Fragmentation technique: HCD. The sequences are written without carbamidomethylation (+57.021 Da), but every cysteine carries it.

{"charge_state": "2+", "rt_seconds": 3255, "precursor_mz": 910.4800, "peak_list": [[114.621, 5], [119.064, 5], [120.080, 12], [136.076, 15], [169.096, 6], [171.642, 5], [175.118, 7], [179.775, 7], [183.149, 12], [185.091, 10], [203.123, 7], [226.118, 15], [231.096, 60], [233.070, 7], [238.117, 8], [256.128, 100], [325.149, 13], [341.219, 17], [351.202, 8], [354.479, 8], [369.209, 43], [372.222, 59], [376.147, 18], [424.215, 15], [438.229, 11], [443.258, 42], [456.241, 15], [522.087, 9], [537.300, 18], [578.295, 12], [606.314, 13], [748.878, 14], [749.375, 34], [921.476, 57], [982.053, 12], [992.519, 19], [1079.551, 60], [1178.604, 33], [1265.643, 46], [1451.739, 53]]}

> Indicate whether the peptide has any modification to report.
No modification to report.

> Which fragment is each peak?
y_3 = 372.22, y_4 = 443.26, y_5 = 606.31, y_8 = 921.48, y_9 = 992.52, y_10 = 1079.55, y_11 = 1178.60, y_12 = 1265.64, y_14 = 1451.74, b_2 = 185.09, b_3 = 256.13, b_4 = 369.21, b_5 = 456.24, b_3-18 = 238.12, b_4-18 = 351.20, b_5-18 = 438.23, b_6-18 = 537.30, int(PA) = 169.10, int(PQ) = 226.12, immonium F = 120.08, immonium Y = 136.08

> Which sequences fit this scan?
SPAISVSVSAPAFYAPQK
Conf.: secure, 99%

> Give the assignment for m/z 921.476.
The peak at m/z 921.476 comes from y_8, that is, the last 8 residues (PAFYAPQK), charge 1+.

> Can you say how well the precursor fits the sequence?
The deviation from the calculated m/z of 910.4831 is -3.4 ppm.

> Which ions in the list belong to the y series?
y3, y4, y5, y8, y9, y10, y11, y12 and y14.

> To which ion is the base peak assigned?
The ion observed at m/z 256.128 is b_3. It represents the first 3 residues (SPA), charge 1+.